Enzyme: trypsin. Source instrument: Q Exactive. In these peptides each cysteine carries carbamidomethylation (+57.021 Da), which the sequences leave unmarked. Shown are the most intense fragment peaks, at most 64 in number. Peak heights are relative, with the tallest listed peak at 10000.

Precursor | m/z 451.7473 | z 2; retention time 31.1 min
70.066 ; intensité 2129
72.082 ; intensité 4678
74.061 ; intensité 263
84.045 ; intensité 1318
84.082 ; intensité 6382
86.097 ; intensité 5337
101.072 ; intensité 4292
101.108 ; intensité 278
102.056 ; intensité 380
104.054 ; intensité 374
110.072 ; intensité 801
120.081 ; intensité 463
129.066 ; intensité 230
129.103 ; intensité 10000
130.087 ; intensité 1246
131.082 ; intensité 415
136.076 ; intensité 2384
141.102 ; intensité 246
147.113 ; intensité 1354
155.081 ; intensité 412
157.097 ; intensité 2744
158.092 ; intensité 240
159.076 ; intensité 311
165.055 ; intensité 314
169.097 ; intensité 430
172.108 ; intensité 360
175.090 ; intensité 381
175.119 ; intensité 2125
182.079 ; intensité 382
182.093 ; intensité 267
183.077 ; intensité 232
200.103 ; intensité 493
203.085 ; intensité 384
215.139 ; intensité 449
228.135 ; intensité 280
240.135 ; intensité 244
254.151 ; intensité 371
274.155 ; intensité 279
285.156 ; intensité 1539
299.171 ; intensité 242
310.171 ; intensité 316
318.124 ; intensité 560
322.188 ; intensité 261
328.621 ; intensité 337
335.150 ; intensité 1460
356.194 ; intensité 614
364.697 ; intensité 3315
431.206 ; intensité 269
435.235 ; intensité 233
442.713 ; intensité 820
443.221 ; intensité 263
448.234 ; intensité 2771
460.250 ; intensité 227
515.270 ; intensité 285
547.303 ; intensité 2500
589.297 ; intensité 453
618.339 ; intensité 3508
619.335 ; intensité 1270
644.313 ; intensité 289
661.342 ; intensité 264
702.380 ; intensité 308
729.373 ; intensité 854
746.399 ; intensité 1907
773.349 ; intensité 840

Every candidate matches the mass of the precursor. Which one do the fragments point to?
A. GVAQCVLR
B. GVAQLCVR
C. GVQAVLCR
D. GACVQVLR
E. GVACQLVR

Choice C (GVQAVLCR). The b and y ion matches total 7 for A, 7 for B, 10 for C, 2 for D and 4 for E.

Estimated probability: 99%
Peak annotations: y1 (175.119) | y2 (335.150) | y3 (448.234) | y4 (547.303) | y4^2+ (274.155) | y5 (618.339) | y6 (746.399) | b2 (157.097) | b3 (285.156) | b4 (356.194) | y1-17 (158.092) | y2-17 (318.124) | y3-17 (431.206) | y6-17 (729.373) | a2 (129.103) | int. QA-28 (172.108) | int. QA (200.103) | int. VQ (228.135) | int. VQA (299.171) | V immonium (72.082) | Q-17 immonium (84.045) | L/I immonium (86.097) | Q immonium (101.072)